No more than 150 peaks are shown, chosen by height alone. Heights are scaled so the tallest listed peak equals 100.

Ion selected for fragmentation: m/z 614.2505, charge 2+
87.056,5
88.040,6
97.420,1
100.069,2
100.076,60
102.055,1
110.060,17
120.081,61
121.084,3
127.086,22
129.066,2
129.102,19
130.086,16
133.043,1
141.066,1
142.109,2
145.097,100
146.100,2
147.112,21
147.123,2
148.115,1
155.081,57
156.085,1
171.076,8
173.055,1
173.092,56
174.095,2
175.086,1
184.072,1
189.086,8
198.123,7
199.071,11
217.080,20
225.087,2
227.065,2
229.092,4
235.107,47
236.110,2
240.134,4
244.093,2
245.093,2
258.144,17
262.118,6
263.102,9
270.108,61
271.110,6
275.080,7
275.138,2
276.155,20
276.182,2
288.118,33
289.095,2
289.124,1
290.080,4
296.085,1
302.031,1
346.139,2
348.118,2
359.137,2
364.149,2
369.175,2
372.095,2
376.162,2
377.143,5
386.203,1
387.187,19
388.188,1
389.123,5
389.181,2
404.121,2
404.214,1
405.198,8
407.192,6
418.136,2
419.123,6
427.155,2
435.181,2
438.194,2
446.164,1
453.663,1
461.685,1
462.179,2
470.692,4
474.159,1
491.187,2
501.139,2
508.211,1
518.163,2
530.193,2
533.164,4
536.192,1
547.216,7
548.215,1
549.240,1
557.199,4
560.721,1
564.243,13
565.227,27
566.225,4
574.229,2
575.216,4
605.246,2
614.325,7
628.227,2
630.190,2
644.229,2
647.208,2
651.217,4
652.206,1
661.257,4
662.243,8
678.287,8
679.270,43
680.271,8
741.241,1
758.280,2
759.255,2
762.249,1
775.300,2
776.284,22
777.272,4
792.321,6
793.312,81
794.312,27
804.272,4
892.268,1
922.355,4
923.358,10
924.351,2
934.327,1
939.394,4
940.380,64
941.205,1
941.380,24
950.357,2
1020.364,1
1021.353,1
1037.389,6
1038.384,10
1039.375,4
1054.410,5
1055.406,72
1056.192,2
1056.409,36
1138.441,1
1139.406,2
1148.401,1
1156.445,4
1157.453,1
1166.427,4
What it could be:
1. ATDFNNC(cam)Q(deam)EK (90%)
2. ATDFNN(deam)C(cam)QEK (10%)
PTMs: carbamidomethylation on C7 and deamidation on Q8 | Chemical formula: C49H74N14O21S | Theoretical neutral mass: 1226.4874 Da | Explained intensity: 80% | Bond coverage: 9 of 9 | Stretches of unproven order: none
Interpreted peaks (best match): 145.097 [a2+], 793.312 [y6+], 1055.406 [y8+], 940.380 [y7+], 270.108 [b3-H2O+], 120.081 [imm(F)], 155.081 [b2-H2O+], 173.092 [b2+], 235.107 [int. DF-CO], 679.270 [y5+], 1056.409 [y8+ 13C], 288.118 [b3+], 565.227 [y4+], 794.312 [y6+ 13C], 941.380 [y7+ 13C], 776.284 [y6-NH3+], 147.112 [y1+], 217.080 [int. TD], 276.155 [y2+], 129.102 [y1-H2O+], 387.187 [y3-H2O+], 258.144 [y2-H2O+], 130.086 [y1-NH3+], 199.071 [int. TD-H2O], 1038.384 [y8-NH3+], 923.358 [y7-NH3+], 263.102 [int. DF], 680.271 [y5+ 13C], 662.243 [y5-NH3+], 189.086 [int. TD-CO], 405.198 [y3+], 275.080 [int. NC(cam)], 547.216 [y4-H2O+], 1037.389 [y8-H2O+], 262.118 [int. FN], 88.040 [imm(D)], 419.123 [int. C(cam)Q(deam)E], 271.110 [b3-H2O+ 13C], 389.123 [int. NNC(cam)], 87.056 [imm(N)], 377.143 [int. DFN], 533.164 [int. NC(cam)Q(deam)E], 1156.445 [y9+], 470.692 [y7++], 229.092 [int. NN], 566.225 [y4+ 13C], 661.257 [y5-H2O+], 1039.375 [y8-NH3+ 13C], 290.080 [int. C(cam)Q(deam)], 121.084 [imm(F) 13C], 146.100 [a2+ 13C], 346.139 [int. TDF-H2O], 364.149 [int. TDF], 775.300 [y6-H2O+], 924.351 [y7-NH3+ 13C], 174.095 [b2+ 13C], 236.110 [int. DF-CO 13C], 491.187 [int. DFNN], 518.163 [int. NNC(cam)Q(deam)], 404.121 [int. NC(cam)Q(deam)], 605.246 [precursor-H2O++], 462.179 [y7-NH3++], 376.162 [int. FNN], 1157.453 [y9+ 13C], 133.043 [imm(C(cam))], 156.085 [b2-H2O+ 13C], 548.215 [y4-H2O+ 13C], 148.115 [y1+ 13C], 536.192 [int. FNNC(cam)], 1138.441 [y9-H2O+], 461.685 [y7-H2O++], 289.124 [b3+ 13C], 102.055 [imm(E)], 388.188 [y3-H2O+ 13C], 934.327 [b8-H2O+]

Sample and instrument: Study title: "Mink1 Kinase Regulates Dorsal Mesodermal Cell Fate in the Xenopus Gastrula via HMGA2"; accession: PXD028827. Sample: Xenopus tropicalis. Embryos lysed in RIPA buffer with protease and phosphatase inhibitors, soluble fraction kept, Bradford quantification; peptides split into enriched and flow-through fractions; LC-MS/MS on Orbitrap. The sample: material: whole embryo lysate, soluble fraction; genotype: mink1 crispant; treatment: Cas9 with mink1 sgRNA injection; time: stage 10. The data come from LTQ Orbitrap Elite.